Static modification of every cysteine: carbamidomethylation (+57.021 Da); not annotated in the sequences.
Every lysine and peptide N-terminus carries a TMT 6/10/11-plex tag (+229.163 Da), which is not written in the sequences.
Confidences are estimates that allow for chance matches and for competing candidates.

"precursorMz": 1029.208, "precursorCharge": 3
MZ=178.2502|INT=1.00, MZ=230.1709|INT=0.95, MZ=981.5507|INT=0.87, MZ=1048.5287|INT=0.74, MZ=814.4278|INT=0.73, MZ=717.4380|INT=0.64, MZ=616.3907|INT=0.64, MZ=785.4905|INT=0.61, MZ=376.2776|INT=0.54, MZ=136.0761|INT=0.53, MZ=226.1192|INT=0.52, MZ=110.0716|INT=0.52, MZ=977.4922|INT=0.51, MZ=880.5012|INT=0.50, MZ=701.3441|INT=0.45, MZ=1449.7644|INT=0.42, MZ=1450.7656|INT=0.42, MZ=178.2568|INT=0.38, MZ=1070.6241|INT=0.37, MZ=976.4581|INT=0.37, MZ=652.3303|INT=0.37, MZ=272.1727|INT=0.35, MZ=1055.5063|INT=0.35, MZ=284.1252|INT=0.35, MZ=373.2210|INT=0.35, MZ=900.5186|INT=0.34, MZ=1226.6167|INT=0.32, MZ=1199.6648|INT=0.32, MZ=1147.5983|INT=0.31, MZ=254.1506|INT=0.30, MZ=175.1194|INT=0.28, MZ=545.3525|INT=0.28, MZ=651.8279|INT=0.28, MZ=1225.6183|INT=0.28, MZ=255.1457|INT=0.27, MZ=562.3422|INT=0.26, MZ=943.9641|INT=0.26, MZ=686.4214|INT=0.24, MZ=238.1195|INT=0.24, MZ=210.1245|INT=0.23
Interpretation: TTIATYTPEGPQFSYEAVDVSLITPR
Est. probability: 99%
Mods: only the fixed ones | Share of listed intensity explained: 54% | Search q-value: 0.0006 | Protein: succinate dehydrogenase (Dhaf_0744, B8FW22) | Location: 545-570 | Protein's organism: Desulfitobacterium hafniense
Assigned peaks: {"136.0761": "Imm-Y", "175.1194": "y1", "226.1192": "PQ internal", "230.1709": "tag ion", "255.1457": "y2-NH3", "272.1727": "y2", "284.1252": "PEG internal", "373.2210": "y3", "545.3525": "b3", "616.3907": "b4", "686.4214": "y6", "717.4380": "b5", "785.4905": "y7", "880.5012": "b6", "900.5186": "y8", "981.5507": "b7", "1070.6241": "y10", "1199.6648": "y11", "1226.6167": "y22-H2O++", "1449.7644": "y13", "1450.7656": "y13 13C"}

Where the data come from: This sample is of Desulfitobacterium hafniense DCB-2 origin. Sample details: strain: DCB-2; material: cells; extract: OFF-Gel peptide fraction; fraction: 01. The protein sample was treated with trypsin for digestion. The instrument was Orbitrap Fusion Lumos, and the fragmentation method was HCD.